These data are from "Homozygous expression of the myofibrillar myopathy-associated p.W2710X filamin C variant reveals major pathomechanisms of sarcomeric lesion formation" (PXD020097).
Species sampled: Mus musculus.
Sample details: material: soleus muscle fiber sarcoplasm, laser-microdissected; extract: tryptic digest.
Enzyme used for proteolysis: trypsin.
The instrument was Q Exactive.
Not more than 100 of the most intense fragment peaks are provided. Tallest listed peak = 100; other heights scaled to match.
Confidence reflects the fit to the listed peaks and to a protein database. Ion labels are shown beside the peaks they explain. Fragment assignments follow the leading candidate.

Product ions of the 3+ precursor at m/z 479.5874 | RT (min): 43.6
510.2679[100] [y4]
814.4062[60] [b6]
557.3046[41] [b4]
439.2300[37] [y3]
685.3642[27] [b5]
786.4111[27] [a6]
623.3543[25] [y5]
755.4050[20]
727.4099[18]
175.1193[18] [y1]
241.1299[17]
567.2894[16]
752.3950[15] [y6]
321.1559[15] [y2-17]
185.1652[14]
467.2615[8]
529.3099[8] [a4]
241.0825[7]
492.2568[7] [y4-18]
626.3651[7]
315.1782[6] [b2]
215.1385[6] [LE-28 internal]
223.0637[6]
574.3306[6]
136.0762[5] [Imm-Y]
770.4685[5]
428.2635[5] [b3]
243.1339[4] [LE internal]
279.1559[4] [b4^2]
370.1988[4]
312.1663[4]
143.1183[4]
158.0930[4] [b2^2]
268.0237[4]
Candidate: [+57.0215]-TRLEQEIATYR
Chance of being right: 70%
Observed mass: 1435.740 Da